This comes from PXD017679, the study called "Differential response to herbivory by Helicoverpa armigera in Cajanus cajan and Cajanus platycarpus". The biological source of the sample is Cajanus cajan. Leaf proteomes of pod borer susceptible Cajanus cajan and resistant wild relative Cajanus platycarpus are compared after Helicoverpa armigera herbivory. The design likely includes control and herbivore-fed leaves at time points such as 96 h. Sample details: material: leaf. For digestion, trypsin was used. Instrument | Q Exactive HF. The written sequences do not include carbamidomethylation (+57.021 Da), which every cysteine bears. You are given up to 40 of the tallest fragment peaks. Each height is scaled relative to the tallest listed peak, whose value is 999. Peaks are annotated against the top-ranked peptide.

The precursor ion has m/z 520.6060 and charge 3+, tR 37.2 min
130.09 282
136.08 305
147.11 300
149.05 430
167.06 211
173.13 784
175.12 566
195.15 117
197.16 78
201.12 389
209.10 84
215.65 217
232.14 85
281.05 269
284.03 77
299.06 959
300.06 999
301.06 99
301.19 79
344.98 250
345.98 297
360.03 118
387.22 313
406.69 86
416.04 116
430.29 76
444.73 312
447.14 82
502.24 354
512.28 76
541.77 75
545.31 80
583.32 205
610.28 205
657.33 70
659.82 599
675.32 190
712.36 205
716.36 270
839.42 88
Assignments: 175.12: y1; 215.65: y3^2+; 387.22: y6^2+; 430.29: y3; 444.73: y7^2+; 447.14: internal TDDD; 502.24: y8^2+; 545.31: y4; 610.28: y10^2+; 657.33: y5-NH3; 659.82: y11^2+; 716.36: y12^2+
Candidate: KLVTDDDVEDVRR
ID confidence: 99%
Modifications: none | Precursor error: +0.7 ppm | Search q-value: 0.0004 | From protein: non-specific serine/threonine protein kinase (KK1_006281, A0A151U2W5) | Residues: 153-165 | Precursor neutral mass: 1558.796 Da